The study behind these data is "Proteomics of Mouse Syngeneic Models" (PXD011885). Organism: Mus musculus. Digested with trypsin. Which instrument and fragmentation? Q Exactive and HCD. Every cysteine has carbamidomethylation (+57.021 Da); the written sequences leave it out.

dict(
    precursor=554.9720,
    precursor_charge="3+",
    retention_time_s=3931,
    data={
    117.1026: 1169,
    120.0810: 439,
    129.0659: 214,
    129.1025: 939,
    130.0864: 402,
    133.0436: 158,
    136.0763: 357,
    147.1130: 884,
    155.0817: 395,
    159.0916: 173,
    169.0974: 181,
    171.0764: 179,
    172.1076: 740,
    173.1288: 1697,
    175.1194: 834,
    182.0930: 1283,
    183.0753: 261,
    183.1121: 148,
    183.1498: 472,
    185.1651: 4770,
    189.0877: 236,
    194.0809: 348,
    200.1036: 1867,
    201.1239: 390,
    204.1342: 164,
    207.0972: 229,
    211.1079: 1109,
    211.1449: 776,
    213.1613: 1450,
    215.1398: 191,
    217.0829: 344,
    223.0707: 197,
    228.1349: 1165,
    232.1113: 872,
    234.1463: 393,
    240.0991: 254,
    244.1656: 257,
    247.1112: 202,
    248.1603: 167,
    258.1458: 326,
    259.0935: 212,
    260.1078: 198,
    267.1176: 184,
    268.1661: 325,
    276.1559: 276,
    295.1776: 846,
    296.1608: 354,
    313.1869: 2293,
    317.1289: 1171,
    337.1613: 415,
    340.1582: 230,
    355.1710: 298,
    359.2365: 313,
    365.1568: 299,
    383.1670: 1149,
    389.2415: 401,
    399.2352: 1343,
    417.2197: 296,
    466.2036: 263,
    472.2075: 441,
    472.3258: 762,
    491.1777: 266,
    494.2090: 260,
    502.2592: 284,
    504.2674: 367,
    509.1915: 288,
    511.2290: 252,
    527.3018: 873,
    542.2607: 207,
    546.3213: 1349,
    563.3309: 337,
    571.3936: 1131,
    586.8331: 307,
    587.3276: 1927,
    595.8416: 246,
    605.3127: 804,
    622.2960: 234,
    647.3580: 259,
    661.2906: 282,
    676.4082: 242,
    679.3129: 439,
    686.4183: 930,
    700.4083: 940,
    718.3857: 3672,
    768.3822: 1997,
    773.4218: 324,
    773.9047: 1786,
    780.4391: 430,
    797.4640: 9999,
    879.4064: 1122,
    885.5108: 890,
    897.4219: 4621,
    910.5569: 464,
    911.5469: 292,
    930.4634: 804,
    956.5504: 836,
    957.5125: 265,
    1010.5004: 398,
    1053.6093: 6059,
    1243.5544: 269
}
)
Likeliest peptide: VQSGTHPAAQDVLALR
Conf.: 99%
Lower-ranked matches: none
Modified residues: none | Elemental formula: C71H119N23O23 | Bond coverage: 10 of 15 | Source protein: LETM1 domain-containing protein 1 (Letmd1, Q924L1) | Protein positions: 221-236 | Taxon: Mus musculus
Annotation: 797.4640 y7-NH3, 1053.6093 y10, 718.3857 y14^2+, 587.3276 y11-NH3^2+, 200.1036 internal AQ, 773.9047 y15-NH3^2+, 399.2352 y7-NH3^2+, 228.1349 b2, 383.1670 internal SGTH, 571.3936 y5, 211.1079 b2-NH3, 686.4183 y6, 885.5108 y8, 527.3018 y10^2+, 956.5504 y9, 175.1194 y1, 472.3258 y4, 172.1076 internal AQ-CO, 773.4218 y15-H2O^2+, 359.2365 y3, 586.8331 y11-H2O^2+, 595.8416 y11^2+, 169.0974 internal PA
Apparently also in the isolation window: VIEYTDLEK/2 at m/z 555.29, with 147.1130 y1, 213.1613 b2, 276.1559 y2, 389.2415 y3, 504.2674 y4, 605.3127 y5, 768.3822 y6, 897.4219 y7, 1010.5004 y8